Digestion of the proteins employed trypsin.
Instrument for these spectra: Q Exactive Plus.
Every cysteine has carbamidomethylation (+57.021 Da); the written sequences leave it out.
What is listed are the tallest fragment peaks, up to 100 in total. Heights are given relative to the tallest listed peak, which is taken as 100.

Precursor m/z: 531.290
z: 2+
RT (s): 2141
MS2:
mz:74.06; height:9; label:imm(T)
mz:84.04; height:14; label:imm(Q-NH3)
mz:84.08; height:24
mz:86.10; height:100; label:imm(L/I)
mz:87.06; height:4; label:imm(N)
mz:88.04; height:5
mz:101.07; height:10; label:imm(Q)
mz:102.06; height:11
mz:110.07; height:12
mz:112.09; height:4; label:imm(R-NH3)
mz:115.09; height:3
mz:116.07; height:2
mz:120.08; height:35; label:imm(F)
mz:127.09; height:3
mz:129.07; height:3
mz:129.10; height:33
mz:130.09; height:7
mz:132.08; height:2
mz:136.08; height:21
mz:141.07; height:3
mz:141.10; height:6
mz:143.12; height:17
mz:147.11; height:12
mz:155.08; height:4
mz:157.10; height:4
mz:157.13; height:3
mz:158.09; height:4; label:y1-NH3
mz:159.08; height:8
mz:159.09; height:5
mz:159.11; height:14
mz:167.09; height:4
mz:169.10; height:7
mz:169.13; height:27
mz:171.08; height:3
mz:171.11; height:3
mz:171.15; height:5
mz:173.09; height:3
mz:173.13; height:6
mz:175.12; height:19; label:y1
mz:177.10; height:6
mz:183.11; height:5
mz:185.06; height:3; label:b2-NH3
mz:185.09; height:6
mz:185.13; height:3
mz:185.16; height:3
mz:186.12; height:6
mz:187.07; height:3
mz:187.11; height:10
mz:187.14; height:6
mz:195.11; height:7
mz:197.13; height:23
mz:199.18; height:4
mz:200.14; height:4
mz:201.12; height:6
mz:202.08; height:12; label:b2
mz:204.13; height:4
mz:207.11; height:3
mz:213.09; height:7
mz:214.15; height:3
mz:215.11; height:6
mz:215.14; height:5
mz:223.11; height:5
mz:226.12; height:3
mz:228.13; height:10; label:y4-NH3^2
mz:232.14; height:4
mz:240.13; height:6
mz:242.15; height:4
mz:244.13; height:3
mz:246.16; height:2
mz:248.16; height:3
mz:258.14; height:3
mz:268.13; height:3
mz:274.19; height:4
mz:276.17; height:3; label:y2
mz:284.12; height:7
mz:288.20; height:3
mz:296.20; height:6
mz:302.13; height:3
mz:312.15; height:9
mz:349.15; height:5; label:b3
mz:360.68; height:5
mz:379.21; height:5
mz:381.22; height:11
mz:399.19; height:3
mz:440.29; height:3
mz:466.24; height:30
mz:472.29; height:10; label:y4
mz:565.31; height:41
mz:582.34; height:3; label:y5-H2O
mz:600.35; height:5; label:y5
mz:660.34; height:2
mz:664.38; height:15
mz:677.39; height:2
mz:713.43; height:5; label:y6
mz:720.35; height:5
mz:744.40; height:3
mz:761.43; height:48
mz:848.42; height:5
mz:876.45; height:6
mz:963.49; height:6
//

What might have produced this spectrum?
{"SNFLQPVTR": "99%"}